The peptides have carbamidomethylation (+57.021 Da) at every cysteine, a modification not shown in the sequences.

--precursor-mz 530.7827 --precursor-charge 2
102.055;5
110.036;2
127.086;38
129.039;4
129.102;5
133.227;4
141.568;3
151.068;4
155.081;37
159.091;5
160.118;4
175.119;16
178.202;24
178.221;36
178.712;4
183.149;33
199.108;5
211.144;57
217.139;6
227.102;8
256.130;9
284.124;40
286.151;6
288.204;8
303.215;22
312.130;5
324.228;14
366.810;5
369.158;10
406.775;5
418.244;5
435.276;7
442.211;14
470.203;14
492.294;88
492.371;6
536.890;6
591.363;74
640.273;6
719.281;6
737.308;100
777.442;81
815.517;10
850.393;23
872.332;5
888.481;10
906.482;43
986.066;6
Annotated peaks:
102.06 immonium E
127.09 a2
155.08 b2
159.09 immonium W
175.12 y1
199.11 int(PE-CO)
227.10 int(PE)
256.13 a3
284.12 b3
288.20 y2
418.24 y3-NH3
435.28 y3
442.21 a4
470.20 b4
492.29 y4
591.36 y5
777.44 y6
888.48 y7-H2O
906.48 y7
Possible sequences:
#1 GPEWVGFIR, probability 0.99
Formula: C51H73N13O12
Theoretical neutral mass: 1059.5502 Da
Precursor error: +0.6 ppm
Explained intensity: 55%
Bonds covered: 7 of 8
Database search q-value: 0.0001
Neutral mass: 1059.551 Da

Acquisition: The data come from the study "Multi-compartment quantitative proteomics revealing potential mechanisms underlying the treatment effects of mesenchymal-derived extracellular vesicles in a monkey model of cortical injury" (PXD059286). Sample: Macaca mulatta. Experimental condition: material: depleted plasma; health: cortical injury of primary motor cortex; time: 14 days after injury (before second infusion). The proteins had been digested by trypsin. Fragmentation: HCD; instrument: Orbitrap Fusion Lumos.